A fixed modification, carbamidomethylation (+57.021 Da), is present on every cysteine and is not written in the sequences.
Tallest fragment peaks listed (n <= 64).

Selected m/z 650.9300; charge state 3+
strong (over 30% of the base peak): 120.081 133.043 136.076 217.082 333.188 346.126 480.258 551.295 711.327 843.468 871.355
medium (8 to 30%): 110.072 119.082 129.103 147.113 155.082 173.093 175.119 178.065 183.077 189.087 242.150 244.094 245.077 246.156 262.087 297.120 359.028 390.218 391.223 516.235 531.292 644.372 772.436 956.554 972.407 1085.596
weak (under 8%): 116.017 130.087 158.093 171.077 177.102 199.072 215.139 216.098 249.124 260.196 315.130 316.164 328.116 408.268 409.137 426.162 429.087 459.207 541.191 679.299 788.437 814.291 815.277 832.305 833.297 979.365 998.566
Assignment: EANEDESGFTCCAFSAR [good, 90%]
Mods: only the fixed ones
Theoretical neutral mass: 1949.7520 Da
Precursor error: +8.3 ppm
Intensity explained: 63%
Backbone bonds with an ion: 10 of 16
Protein match: DDB1- and CUL4-associated factor 1 (DCAF1, Q9Y4B6)
Taxon: Homo sapiens
Observed mass: 1949.768 Da
Labelled peaks: 120.081 Imm-F, 133.043 Imm-C(cam), 158.093 y1-NH3, 173.093 a2, 175.119 y1, 183.077 b2-H2O, 189.087 int(ES-CO), 199.072 int(ES-H2O), 216.098 int(NE-CO), 217.082 int(ES), 244.094 int(NE), 245.077 int(ED), 246.156 y2, 249.124 int(FT), 262.087 int(TC), 297.120 b3-H2O, 315.130 b3, 316.164 y3-NH3, 333.188 y3, 426.162 b4-H2O, 480.258 y4, 541.191 b5-H2O, 551.295 y5, 711.327 y6, 814.291 b8-H2O, 815.277 b8-NH3, 832.305 b8, 871.355 y7, 972.407 y8, 979.365 b9

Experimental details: The analysed material came from Homo sapiens. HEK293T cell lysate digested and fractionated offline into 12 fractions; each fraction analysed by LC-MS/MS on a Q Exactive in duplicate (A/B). The sample: strain: HEK293T; material: cells; method: Q Exactive, data-dependent MS/MS. The proteins had been digested by trypsin. How were the ions fragmented? By HCD.